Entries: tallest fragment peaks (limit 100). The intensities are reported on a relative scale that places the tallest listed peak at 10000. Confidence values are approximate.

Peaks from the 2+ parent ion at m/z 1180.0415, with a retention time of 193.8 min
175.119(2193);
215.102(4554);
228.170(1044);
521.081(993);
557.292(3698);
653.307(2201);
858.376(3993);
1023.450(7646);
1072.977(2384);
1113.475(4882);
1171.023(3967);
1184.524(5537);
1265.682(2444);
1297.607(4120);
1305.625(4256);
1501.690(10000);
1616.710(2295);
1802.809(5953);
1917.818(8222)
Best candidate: DVVKDGEDGFLATTEEEWYR - 0.99
Mods: none | Chemical formula: C104H151N25O38 | Precursor mass error: +1.4 ppm | Bond coverage: 11 of 19 | Protein match: Glycosyl transferase (PP_1786, Q88LZ0) | Measured neutral mass: 2358.068 Da
Ions assigned: [(175.12, "y_1"), (215.10, "b_2"), (228.17, "internal-VK"), (557.29, "b_5"), (653.31, "y_4"), (858.38, "b_8"), (1023.45, "y_17++"), (1072.98, "y_18++"), (1113.48, "y_8"), (1171.02, "p-H2O++"), (1184.52, "y_9"), (1297.61, "y_10"), (1501.69, "y_12"), (1616.71, "y_13"), (1802.81, "y_15"), (1917.82, "y_16")]

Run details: Organism(s): Pseudomonas putida KT2440. Experimental condition: strain: PaW85 (KT2440 isogenic); material: whole cells; genotype: wild type; medium: M9 glucose + casamino acids; time: mid-log phase. Protein digestion was performed with trypsin. Instrument: LTQ Orbitrap XL.